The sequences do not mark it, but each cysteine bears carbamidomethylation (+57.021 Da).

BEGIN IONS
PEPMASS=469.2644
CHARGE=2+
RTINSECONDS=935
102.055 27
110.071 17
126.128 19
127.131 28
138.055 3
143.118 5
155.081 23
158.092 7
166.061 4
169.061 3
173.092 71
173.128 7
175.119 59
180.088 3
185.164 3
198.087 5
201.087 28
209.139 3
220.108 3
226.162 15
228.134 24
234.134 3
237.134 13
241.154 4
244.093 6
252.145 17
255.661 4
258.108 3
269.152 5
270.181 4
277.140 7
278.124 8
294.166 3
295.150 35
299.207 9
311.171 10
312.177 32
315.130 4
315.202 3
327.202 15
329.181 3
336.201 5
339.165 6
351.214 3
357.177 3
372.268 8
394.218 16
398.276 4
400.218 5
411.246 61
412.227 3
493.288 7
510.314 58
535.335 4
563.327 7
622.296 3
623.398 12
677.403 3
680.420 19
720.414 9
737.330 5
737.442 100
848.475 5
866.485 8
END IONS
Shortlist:
#1 AEGGLVVHR (confidence 99%)
Molecular formula: C40H68N14O12 | Precursor error: +0.1 ppm | Explained intensity: 73% | Cleavages seen: 8 of 8 | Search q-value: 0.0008 | Protein: biotin carboxylase (KCV87_34620, A0AA45R489) | Residues: 452-460 | Taxon: Actinosynnema pretiosum | Precursor neutral mass: 936.514 Da | Order not shown by the fragments: none
Peaks accounted for:
  737.44 y7
  173.09 a2
  411.25 y3
  175.12 y1
  510.31 y4
  295.15 y2-NH3
  312.18 y2
  201.09 b2
  102.06 immonium E
  228.13 internal GGL
  680.42 y6
  110.07 immonium H
  394.22 y3-NH3
  327.20 internal GGLV
  237.13 internal VH
  623.40 y5
  720.41 y7-NH3
  866.49 y8
  493.29 y4-NH3
  158.09 y1-NH3
  244.09 internal EGG
  848.48 y8-H2O
  336.20 internal VVH
  315.13 b4
  255.66 y4²⁺
  270.18 internal GLV
  209.14 internal VH-CO
  294.17 y2-H2O
  258.11 b3
  357.18 internal EGGL

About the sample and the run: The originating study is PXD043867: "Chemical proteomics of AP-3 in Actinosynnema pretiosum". Sample origin: Actinosynnema pretiosum. The sample: strain: ATCC 31280; material: mycelium cell lysate; genotype: wild type; extract: photoaffinity probe pull-down, streptavidin enrichment; tmt mix: dead-YNE control probe (126) and QG-YNE AP-3 probe (127). The protease here was trypsin. The peptide ions were fragmented by HCD; the mass spectrometer was Orbitrap Fusion Lumos.